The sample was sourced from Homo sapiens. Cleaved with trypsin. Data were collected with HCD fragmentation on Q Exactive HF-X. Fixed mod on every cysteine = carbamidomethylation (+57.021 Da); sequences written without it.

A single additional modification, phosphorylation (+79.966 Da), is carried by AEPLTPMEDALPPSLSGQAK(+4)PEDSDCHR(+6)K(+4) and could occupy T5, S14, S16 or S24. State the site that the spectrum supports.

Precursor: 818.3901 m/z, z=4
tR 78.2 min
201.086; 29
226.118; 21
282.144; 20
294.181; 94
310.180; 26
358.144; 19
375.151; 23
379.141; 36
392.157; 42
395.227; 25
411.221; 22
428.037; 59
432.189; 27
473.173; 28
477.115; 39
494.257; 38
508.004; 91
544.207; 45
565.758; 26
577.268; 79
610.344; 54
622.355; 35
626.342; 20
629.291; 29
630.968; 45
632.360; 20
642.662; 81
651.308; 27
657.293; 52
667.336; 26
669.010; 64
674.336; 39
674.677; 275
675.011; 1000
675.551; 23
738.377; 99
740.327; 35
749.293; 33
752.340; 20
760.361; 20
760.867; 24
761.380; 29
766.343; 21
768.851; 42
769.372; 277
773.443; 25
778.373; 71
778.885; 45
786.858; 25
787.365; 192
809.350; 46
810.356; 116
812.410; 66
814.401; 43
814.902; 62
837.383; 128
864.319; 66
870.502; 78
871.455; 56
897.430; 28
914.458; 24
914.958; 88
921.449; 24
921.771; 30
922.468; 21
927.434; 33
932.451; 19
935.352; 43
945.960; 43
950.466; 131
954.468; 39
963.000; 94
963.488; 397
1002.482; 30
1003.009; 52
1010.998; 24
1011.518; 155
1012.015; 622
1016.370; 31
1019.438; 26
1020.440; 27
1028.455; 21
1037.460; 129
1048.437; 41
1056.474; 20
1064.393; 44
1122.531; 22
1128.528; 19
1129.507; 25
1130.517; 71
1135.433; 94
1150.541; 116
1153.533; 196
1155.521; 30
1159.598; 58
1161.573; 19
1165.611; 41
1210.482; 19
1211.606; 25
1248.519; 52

Putting the modification on T5 matches y18³⁺ at 675.011, y17²⁺ at 963.488 and y18²⁺ at 1012.015; putting it on S14 does not. Take y18³⁺ at 675.011, y17²⁺ at 963.488 and y18²⁺ at 1012.015: this evidence fits T5 and not S16. ion(s): y18³⁺ at 675.011, y17²⁺ at 963.488 and y18²⁺ at 1012.015 | fits: T5 | does not fit: S24. site: T5 | peptide: AEPLT(ph)PMEDALPPSLSGQAK(+4)PEDSDCHR(+6)K(+4).

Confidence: 99%
What each peak is: y4 at 610.344, y6 at 812.410, y7 at 927.434, y8 at 1056.474, y9 at 1153.533, y9²⁺ at 577.268, y14²⁺ at 814.902, y15²⁺ at 871.455, y16²⁺ at 914.958, y17²⁺ at 963.488, y17³⁺ at 642.662, y18²⁺ at 1012.015, y18³⁺ at 675.011, y21²⁺ at 1161.573, b2 at 201.086, b4 at 411.221, b9 at 1064.393, b10 at 1135.433, b11 at 1248.519, y17-H2O²⁺ at 954.468, y18-H2O²⁺ at 1003.009, b5-H3PO4 at 494.257, b10-H3PO4 at 1037.460, b11-H3PO4 at 1150.541, int(PPS) at 282.144, int(PME) at 358.144, int(PLT(ph)) at 392.157, int(LPPS) at 395.227, int(PMED) at 473.173, int(PMEDA) at 544.207, int(PMEDAL) at 657.293, int(PLT(ph)PME) at 749.293